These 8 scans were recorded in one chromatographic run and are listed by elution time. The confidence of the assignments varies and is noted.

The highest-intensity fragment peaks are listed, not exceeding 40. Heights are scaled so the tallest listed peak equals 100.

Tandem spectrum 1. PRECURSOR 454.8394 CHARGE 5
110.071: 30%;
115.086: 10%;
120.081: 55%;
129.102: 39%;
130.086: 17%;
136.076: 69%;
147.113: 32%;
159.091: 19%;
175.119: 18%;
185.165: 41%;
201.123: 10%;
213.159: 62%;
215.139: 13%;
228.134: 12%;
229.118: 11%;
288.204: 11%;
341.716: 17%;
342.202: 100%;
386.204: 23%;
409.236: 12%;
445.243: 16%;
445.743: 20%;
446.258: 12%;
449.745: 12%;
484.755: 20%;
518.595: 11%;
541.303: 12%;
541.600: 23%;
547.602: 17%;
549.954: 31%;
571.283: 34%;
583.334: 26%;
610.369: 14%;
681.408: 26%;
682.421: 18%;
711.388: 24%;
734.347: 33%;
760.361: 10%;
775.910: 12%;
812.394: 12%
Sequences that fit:
1. RLAEAEMHVHHLESLLEQK, about even
Observed mass: 2269.161 Da
Fragment assignments:
110.071: 30% immonium H;
115.086: 10% unknown;
120.081: 55% unknown;
129.102: 39% y1-H2O;
130.086: 17% y1-NH3;
136.076: 69% unknown;
147.113: 32% y1;
159.091: 19% unknown;
175.119: 18% unknown;
185.165: 41% unknown;
201.123: 10% unknown;
213.159: 62% unknown;
215.139: 13% unknown;
228.134: 12% unknown;
229.118: 11% unknown;
288.204: 11% unknown;
341.716: 17% unknown;
342.202: 100% unknown;
386.204: 23% y3-H2O;
409.236: 12% unknown;
445.243: 16% unknown;
445.743: 20% unknown;
446.258: 12% unknown;
449.745: 12% unknown;
484.755: 20% unknown;
518.595: 11% b13+++;
541.303: 12% b5;
541.600: 23% unknown;
547.602: 17% b14+++;
549.954: 31% unknown;
571.283: 34% unknown;
583.334: 26% unknown;
610.369: 14% unknown;
681.408: 26% unknown;
682.421: 18% unknown;
711.388: 24% unknown;
734.347: 33% unknown;
760.361: 10% unknown;
775.910: 12% unknown;
812.394: 12% b14-NH3++

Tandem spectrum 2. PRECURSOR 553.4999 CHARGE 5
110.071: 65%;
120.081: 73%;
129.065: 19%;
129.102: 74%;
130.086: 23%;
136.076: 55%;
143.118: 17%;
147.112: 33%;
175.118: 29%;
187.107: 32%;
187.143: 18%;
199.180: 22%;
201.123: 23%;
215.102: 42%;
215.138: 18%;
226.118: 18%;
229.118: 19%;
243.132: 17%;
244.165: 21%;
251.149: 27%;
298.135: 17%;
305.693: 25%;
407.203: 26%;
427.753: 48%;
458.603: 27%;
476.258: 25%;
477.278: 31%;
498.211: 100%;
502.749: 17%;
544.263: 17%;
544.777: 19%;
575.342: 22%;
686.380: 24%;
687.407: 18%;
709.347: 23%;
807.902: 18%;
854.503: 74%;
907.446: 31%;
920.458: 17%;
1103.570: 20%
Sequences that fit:
1. HISC[Carbamidomethyl]PLLILHAEDDPVVPFHLGRK, highly likely
Formula: C126H199N35O33S
Share of listed intensity explained: 52%
Backbone bonds with an ion: 8 of 23
Protein: Lysophosphatidylserine lipase ABHD12 (Abhd12, Q99LR1)
Residues: 320-343
Protein's organism: Mus musculus
Observed mass: 2762.463 Da
Fragment assignments:
110.071: 65% immonium H;
120.081: 73% immonium F;
129.065: 19% unknown;
129.102: 74% y1-H2O;
130.086: 23% y1-NH3;
136.076: 55% unknown;
143.118: 17% unknown;
147.112: 33% y1;
175.118: 29% unknown;
187.107: 32% unknown;
187.143: 18% unknown;
199.180: 22% unknown;
201.123: 23% internal-IS;
215.102: 42% unknown;
215.138: 18% unknown;
226.118: 18% unknown;
229.118: 19% unknown;
243.132: 17% unknown;
244.165: 21% unknown;
251.149: 27% b2;
298.135: 17% b5++;
305.693: 25% y5++;
407.203: 26% unknown;
427.753: 48% y7++;
458.603: 27% unknown;
476.258: 25% unknown;
477.278: 31% y8++;
498.211: 100% b4;
502.749: 17% unknown;
544.263: 17% unknown;
544.777: 19% unknown;
575.342: 22% y10++;
686.380: 24% unknown;
687.407: 18% unknown;
709.347: 23% unknown;
807.902: 18% b14++;
854.503: 74% y7;
907.446: 31% unknown;
920.458: 17% unknown;
1103.570: 20% unknown

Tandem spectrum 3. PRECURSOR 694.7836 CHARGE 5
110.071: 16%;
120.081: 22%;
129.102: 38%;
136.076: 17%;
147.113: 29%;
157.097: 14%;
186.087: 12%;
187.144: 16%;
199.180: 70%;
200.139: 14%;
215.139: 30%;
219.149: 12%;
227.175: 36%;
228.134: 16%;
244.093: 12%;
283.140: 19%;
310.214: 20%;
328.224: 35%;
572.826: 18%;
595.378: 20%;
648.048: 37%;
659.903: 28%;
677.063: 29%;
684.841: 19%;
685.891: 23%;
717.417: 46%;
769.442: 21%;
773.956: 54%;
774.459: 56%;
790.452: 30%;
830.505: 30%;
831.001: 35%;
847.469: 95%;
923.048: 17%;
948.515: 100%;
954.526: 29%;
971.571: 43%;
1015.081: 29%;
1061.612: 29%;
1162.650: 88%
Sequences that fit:
1. KIGELEVGQMENISPGQIIDEPIRPVNIPRK, highly likely
Formula: C152H257N43O47S
Share of listed intensity explained: 51%
Backbone bonds with an ion: 12 of 30
Observed mass: 3468.882 Da
Fragment assignments:
110.071: 16% unknown;
120.081: 22% unknown;
129.102: 38% y1-H2O;
136.076: 17% unknown;
147.113: 29% y1;
157.097: 14% unknown;
186.087: 12% unknown;
187.144: 16% unknown;
199.180: 70% unknown;
200.139: 14% unknown;
215.139: 30% unknown;
219.149: 12% unknown;
227.175: 36% unknown;
228.134: 16% unknown;
244.093: 12% unknown;
283.140: 19% internal-PGQ;
310.214: 20% unknown;
328.224: 35% unknown;
572.826: 18% unknown;
595.378: 20% y10++;
648.048: 37% y17+++;
659.903: 28% y11++;
677.063: 29% y18+++;
684.841: 19% unknown;
685.891: 23% unknown;
717.417: 46% y12++;
769.442: 21% b7;
773.956: 54% y13++;
774.459: 56% y13++ iso1;
790.452: 30% unknown;
830.505: 30% y14++;
831.001: 35% y14++ iso1;
847.469: 95% unknown;
923.048: 17% y16++;
948.515: 100% b26+++;
954.526: 29% b9;
971.571: 43% y17++;
1015.081: 29% y18++;
1061.612: 29% unknown;
1162.650: 88% unknown
Likely interfering peptide: IITLTGPTNAIFK (2+, m/z 694.91): b2 227.18, b3 328.22, y7 790.45, y8 847.47, y11 1162.65

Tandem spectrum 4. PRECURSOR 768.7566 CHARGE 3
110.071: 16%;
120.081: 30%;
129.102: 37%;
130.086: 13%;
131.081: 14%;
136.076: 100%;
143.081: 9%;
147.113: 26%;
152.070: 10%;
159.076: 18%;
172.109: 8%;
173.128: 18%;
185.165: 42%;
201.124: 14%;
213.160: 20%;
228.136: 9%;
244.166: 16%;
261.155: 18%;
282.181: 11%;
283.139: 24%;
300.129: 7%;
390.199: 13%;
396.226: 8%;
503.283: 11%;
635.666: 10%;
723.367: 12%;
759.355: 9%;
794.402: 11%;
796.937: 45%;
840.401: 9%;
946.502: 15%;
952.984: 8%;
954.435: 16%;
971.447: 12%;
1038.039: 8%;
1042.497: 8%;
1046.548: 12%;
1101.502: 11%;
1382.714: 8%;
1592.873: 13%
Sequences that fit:
1. IVSINGQPLDGLSHTDAVNLLK, highly likely
Formula: C101H170N28O33
Share of listed intensity explained: 46%
Backbone bonds with an ion: 6 of 21
Protein: InaD-like protein (Patj, Q63ZW7)
Residues: 1760-1781
Protein's organism: Mus musculus
Observed mass: 2303.248 Da
Fragment assignments:
110.071: 16% immonium H;
120.081: 30% unknown;
129.102: 37% y1-H2O;
130.086: 13% y1-NH3;
131.081: 14% unknown;
136.076: 100% unknown;
143.081: 9% unknown;
147.113: 26% y1;
152.070: 10% unknown;
159.076: 18% unknown;
172.109: 8% unknown;
173.128: 18% unknown;
185.165: 42% a2;
201.124: 14% unknown;
213.160: 20% b2;
228.136: 9% unknown;
244.166: 16% y4++;
261.155: 18% unknown;
282.181: 11% b3-H2O;
283.139: 24% internal-GQP;
300.129: 7% internal-NGQ;
390.199: 13% unknown;
396.226: 8% internal-GQPL;
503.283: 11% unknown;
635.666: 10% unknown;
723.367: 12% unknown;
759.355: 9% unknown;
794.402: 11% unknown;
796.937: 45% y15++;
840.401: 9% unknown;
946.502: 15% y18++;
952.984: 8% unknown;
954.435: 16% unknown;
971.447: 12% unknown;
1038.039: 8% y20-NH3++;
1042.497: 8% unknown;
1046.548: 12% y20++;
1101.502: 11% unknown;
1382.714: 8% y13;
1592.873: 13% y15

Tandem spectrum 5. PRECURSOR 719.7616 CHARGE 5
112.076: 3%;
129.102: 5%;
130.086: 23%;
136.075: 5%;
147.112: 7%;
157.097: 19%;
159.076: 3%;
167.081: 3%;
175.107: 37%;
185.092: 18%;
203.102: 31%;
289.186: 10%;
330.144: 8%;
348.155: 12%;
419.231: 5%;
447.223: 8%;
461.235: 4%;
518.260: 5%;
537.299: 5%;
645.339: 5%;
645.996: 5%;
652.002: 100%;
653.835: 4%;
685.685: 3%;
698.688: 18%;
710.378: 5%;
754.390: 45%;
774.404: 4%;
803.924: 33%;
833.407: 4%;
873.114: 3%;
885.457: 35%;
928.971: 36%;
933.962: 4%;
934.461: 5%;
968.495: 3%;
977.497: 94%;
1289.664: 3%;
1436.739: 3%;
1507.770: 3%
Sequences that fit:
1. HPNGTQETILLNHTFNETQIEWFRAGSALNR, about even
Observed mass: 3593.772 Da
Fragment assignments:
112.076: 3% unknown;
129.102: 5% unknown;
130.086: 23% unknown;
136.075: 5% unknown;
147.112: 7% unknown;
157.097: 19% unknown;
159.076: 3% unknown;
167.081: 3% unknown;
175.107: 37% unknown;
185.092: 18% unknown;
203.102: 31% unknown;
289.186: 10% unknown;
330.144: 8% unknown;
348.155: 12% unknown;
419.231: 5% unknown;
447.223: 8% unknown;
461.235: 4% unknown;
518.260: 5% unknown;
537.299: 5% unknown;
645.339: 5% unknown;
645.996: 5% unknown;
652.002: 100% unknown;
653.835: 4% y11++;
685.685: 3% unknown;
698.688: 18% unknown;
710.378: 5% y12++;
754.390: 45% unknown;
774.404: 4% y13++;
803.924: 33% unknown;
833.407: 4% unknown;
873.114: 3% y22+++;
885.457: 35% unknown;
928.971: 36% unknown;
933.962: 4% unknown;
934.461: 5% unknown;
968.495: 3% unknown;
977.497: 94% unknown;
1289.664: 3% y11-NH3;
1436.739: 3% unknown;
1507.770: 3% unknown

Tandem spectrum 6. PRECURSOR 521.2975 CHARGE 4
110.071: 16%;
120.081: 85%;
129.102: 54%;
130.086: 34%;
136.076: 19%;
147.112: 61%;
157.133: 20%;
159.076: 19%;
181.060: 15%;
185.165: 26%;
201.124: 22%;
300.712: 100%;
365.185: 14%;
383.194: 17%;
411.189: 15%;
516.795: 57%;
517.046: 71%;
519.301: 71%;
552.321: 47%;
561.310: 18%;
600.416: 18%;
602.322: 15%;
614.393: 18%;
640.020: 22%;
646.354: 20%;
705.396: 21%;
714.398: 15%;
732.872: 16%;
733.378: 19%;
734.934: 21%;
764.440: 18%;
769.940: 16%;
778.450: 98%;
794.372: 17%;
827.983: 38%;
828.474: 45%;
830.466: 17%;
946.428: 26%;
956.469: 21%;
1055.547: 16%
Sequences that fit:
1. QDALVSLRQQLDDLRALK, highly likely
Formula: C89H156N28O29
Share of listed intensity explained: 62%
Backbone bonds with an ion: 6 of 17
Observed mass: 2081.161 Da
Fragment assignments:
110.071: 16% unknown;
120.081: 85% unknown;
129.102: 54% y1-H2O;
130.086: 34% y1-NH3;
136.076: 19% unknown;
147.112: 61% y1;
157.133: 20% unknown;
159.076: 19% unknown;
181.060: 15% unknown;
185.165: 26% unknown;
201.124: 22% internal-SL;
300.712: 100% y5++;
365.185: 14% unknown;
383.194: 17% unknown;
411.189: 15% b4-NH3;
516.795: 57% prec-H2O++++;
517.046: 71% prec-NH3++++;
519.301: 71% y13+++;
552.321: 47% y14+++;
561.310: 18% b10-H2O++;
600.416: 18% y5;
602.322: 15% unknown;
614.393: 18% unknown;
640.020: 22% unknown;
646.354: 20% unknown;
705.396: 21% unknown;
714.398: 15% unknown;
732.872: 16% b13-H2O++;
733.378: 19% b13-NH3++;
734.934: 21% y12++;
764.440: 18% unknown;
769.940: 16% y13-NH3++;
778.450: 98% y13++;
794.372: 17% unknown;
827.983: 38% y14++;
828.474: 45% unknown;
830.466: 17% y7;
946.428: 26% unknown;
956.469: 21% unknown;
1055.547: 16% unknown

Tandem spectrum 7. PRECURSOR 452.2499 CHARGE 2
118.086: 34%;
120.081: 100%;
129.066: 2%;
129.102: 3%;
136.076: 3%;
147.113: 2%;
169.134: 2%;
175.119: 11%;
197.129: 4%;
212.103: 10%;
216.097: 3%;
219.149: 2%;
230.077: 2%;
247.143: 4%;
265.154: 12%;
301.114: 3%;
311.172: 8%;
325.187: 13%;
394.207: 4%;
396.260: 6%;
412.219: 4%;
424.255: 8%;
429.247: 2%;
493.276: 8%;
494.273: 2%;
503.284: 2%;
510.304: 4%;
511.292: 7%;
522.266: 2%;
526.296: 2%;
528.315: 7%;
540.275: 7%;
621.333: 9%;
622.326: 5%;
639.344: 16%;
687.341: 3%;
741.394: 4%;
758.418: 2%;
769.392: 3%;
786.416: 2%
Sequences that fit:
1. VPNLSQFV, almost certain
Formula: C42H66N10O12
Share of listed intensity explained: 81%
Backbone bonds with an ion: 6 of 7
Observed mass: 902.485 Da
Fragment assignments:
118.086: 34% y1;
120.081: 100% immonium F;
129.066: 2% unknown;
129.102: 3% unknown;
136.076: 3% unknown;
147.113: 2% unknown;
169.134: 2% a2;
175.119: 11% unknown;
197.129: 4% b2;
212.103: 10% internal-PN;
216.097: 3% internal-SQ;
219.149: 2% unknown;
230.077: 2% unknown;
247.143: 4% y2-H2O;
265.154: 12% y2;
301.114: 3% unknown;
311.172: 8% b3;
325.187: 13% internal-PNL;
394.207: 4% unknown;
396.260: 6% a4;
412.219: 4% internal-PNLS;
424.255: 8% b4;
429.247: 2% unknown;
493.276: 8% b5-H2O;
494.273: 2% unknown;
503.284: 2% unknown;
510.304: 4% unknown;
511.292: 7% b5;
522.266: 2% unknown;
526.296: 2% unknown;
528.315: 7% unknown;
540.275: 7% internal-PNLSQ;
621.333: 9% b6-H2O;
622.326: 5% b6-NH3;
639.344: 16% b6;
687.341: 3% unknown;
741.394: 4% unknown;
758.418: 2% a7;
769.392: 3% b7-NH3;
786.416: 2% b7

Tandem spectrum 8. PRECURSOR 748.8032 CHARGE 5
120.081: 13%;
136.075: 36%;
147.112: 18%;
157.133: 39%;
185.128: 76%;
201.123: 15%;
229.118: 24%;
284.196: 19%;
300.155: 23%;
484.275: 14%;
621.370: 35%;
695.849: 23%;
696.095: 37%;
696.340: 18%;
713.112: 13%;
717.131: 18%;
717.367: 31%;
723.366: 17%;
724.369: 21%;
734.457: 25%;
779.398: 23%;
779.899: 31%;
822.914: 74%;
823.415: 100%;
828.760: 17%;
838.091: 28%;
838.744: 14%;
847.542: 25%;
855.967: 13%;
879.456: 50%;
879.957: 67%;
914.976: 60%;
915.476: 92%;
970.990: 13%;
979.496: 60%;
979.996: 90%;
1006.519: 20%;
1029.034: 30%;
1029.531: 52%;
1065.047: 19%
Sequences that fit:
1. FRVRQPNLETINLEWDHPEHPNGILIGYILR, about even
Observed mass: 3738.980 Da
Fragment assignments:
120.081: 13% immonium F;
136.075: 36% immonium Y;
147.112: 18% unknown;
157.133: 39% unknown;
185.128: 76% unknown;
201.123: 15% unknown;
229.118: 24% unknown;
284.196: 19% unknown;
300.155: 23% unknown;
484.275: 14% unknown;
621.370: 35% y5;
695.849: 23% unknown;
696.095: 37% unknown;
696.340: 18% unknown;
713.112: 13% unknown;
717.131: 18% unknown;
717.367: 31% unknown;
723.366: 17% unknown;
724.369: 21% unknown;
734.457: 25% y6;
779.398: 23% unknown;
779.899: 31% unknown;
822.914: 74% unknown;
823.415: 100% unknown;
828.760: 17% unknown;
838.091: 28% b20+++;
838.744: 14% unknown;
847.542: 25% y7;
855.967: 13% b14++;
879.456: 50% unknown;
879.957: 67% unknown;
914.976: 60% unknown;
915.476: 92% unknown;
970.990: 13% unknown;
979.496: 60% unknown;
979.996: 90% unknown;
1006.519: 20% b16++;
1029.034: 30% unknown;
1029.531: 52% unknown;
1065.047: 19% unknown

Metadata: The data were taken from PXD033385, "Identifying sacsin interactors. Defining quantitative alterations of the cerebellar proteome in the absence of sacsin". The study's record names Homo sapiens and Mus musculus. The sample: strain: C57BL/6; material: cerebellum; genotype: wild type; extract: whole tissue lysate (8 M urea); method: Orbitrap Exploris 480. The proteins underwent trypsin digestion. Fragmentation method: HCD.